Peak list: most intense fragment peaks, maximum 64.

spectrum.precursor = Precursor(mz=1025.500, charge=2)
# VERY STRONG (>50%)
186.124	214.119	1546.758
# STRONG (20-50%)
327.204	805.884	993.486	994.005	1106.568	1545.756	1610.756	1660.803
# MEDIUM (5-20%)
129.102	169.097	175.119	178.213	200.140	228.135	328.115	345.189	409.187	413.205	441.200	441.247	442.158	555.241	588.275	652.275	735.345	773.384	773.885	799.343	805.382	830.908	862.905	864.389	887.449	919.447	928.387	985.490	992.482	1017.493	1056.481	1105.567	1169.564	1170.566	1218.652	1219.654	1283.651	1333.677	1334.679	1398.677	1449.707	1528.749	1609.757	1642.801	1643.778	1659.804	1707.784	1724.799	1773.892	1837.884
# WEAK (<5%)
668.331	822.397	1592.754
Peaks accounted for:
175.119: y1
409.187: y3
652.275: y6
799.343: y7
928.387: y8
1056.481: y9
1169.564: y10
1609.757: y14
805.382: y14++
214.119: b2
327.204: b3
441.247: b4
345.189: y3-CH4SO
588.275: y6-CH4SO
735.345: y7-CH4SO
864.389: y8-CH4SO
992.482: y9-CH4SO
1105.567: y10-CH4SO
1218.652: y11-CH4SO
1333.677: y12-CH4SO
1545.756: y14-CH4SO
773.384: y14-CH4SO++
1659.804: y15-CH4SO
186.124: a2
328.115: internal PDD
441.200: internal PDDI
442.158: internal NPDD
773.885: y14-CH4SO++ isotope
1106.568: y10-CH4SO isotope
1170.566: y10 isotope
Top hit: NVINPDDIIKEFGADSM[Oxidation]R
How sure: 99%
Modified residues: oxidation on M17
Formula: C87H140N24O31S
Monoisotopic mass: 2048.9837 Da
Explained intensity: 54%
Observed mass: 2048.985 Da
Order not fixed by the main ion series: N1-V2, P5-I8, G13-D15, S16-M17

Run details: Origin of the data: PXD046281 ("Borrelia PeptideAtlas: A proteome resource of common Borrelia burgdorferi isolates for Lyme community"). The sample derives from Borreliella burgdorferi. Sample details: run type: fraction series; strain: B31-5A4; extract: total proteome, high pH reversed-phase fractionation; fraction: fraction 3.